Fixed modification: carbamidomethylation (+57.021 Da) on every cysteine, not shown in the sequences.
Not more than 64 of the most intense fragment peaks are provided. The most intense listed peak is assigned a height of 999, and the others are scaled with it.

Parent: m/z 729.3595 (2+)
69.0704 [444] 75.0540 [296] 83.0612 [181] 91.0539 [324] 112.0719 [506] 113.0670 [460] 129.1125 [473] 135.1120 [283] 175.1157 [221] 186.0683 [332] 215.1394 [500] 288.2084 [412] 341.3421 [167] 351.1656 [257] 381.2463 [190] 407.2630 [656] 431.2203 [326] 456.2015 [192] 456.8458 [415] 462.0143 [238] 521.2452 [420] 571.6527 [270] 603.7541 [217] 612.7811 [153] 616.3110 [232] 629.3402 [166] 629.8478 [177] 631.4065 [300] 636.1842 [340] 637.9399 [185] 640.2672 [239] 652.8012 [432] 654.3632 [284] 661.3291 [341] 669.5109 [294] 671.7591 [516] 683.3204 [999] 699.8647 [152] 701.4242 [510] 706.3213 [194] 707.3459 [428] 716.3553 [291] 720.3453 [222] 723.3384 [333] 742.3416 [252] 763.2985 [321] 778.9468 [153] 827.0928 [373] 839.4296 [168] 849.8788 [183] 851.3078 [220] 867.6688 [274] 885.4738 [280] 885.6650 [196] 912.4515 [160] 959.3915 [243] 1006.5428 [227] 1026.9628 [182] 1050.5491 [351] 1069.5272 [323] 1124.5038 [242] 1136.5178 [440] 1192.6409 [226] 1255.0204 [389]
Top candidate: none found

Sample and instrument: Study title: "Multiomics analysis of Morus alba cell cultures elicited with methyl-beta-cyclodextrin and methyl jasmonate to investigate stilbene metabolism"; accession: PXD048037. Sample from Morus alba. Sample conditions: material: suspension culture cells; extract: total protein, phenol extraction, tryptic digest; time: 72 h. Protease used: trypsin. Setup: 6550 iFunnel Q-TOF LC/MS, CID.